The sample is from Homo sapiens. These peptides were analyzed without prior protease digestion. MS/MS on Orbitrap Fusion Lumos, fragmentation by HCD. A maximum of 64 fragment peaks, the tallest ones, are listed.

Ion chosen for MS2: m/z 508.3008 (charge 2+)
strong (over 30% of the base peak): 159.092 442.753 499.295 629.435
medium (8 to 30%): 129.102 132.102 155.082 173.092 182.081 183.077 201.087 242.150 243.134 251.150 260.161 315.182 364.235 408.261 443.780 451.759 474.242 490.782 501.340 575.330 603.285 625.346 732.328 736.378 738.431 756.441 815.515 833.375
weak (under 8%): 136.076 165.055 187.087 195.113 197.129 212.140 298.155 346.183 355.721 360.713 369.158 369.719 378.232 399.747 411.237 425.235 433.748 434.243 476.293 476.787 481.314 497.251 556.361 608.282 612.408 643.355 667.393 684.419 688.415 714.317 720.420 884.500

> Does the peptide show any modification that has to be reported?
No, none.

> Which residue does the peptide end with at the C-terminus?
Leucine or isoleucine [L/I].

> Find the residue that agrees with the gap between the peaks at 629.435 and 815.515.
Delta = 186.080; match: tryptophan (W) (residue mass 186.079).

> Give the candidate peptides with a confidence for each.
EAWKKIQL
P(correct): 0.99

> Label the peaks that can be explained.
ion	m/z
y_1	132.102
immonium W	159.092
a_2	173.092
b_2-H2O	183.077
b_2	201.087
y_2-H2O	242.150
y_2-NH3	243.134
y_2	260.161
internal-WK	315.182
b_3-H2O	369.158
b_6-H2O²⁺	369.719
y_6-NH3²⁺	399.747
y_6²⁺	408.261
b_7-H2O²⁺	433.748
b_7-NH3²⁺	434.243
b_7²⁺	442.753
y_7²⁺	443.780
b_4-H2O	497.251
prec-H2O²⁺	499.295
y_4	501.340
internal-WKKI	556.361
y_5-NH3	612.408
b_5-H2O	625.346
y_5	629.435
b_5	643.355
b_6-H2O	738.431
b_6	756.441
y_6	815.515
b_7	884.500

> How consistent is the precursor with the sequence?
The theoretical m/z is 508.3004, which gives an error of +0.8 ppm.

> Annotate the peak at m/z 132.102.
The signal at m/z 132.102 is annotated y_1: the last residue (L), charge 1+.

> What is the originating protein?
Endoplasmic reticulum-Golgi intermediate compartment protein 1 (ERGIC1, Q969X5), residues 279 to 286.